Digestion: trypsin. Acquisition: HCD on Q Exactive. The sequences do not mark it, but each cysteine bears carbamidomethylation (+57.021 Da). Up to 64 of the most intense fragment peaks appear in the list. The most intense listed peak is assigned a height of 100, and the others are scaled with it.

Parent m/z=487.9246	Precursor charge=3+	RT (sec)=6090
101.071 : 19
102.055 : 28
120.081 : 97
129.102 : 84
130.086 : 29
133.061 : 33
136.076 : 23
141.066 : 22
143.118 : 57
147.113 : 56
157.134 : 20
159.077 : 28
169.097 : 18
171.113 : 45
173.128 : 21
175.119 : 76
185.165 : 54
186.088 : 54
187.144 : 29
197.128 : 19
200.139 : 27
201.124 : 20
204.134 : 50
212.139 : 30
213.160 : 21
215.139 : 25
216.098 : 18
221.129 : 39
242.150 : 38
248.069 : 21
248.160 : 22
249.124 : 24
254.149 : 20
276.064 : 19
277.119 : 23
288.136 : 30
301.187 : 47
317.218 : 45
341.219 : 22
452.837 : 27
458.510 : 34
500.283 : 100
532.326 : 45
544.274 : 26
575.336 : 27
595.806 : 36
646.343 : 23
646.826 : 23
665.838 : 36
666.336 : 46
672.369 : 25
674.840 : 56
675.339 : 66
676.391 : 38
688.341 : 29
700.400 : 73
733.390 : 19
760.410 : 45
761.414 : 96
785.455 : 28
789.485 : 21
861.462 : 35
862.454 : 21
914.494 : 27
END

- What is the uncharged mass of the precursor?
  Multiplying (m/z − 1.00728) by 3 gives a neutral mass of 1460.752 Da.

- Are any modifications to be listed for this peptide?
  No, none to report.

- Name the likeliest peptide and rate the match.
  LGTFEELKENPGK (0.99)

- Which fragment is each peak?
  120.081: imm(F) | 129.102: y1-H2O | 675.339: y12(2+) 13C | 143.118: a2 | 147.113: y1 | 674.840: y12(2+) | 204.134: y2 | 301.187: y3 | 666.336: y12-H2O(2+) 13C | 171.113: b2 | 595.806: y10(2+) | 665.838: y12-H2O(2+) | 130.086: y1-NH3 | 102.055: imm(E) | 785.455: y7 | 914.494: y8 | 544.274: y5 | 672.369: y6 | 254.149: b3-H2O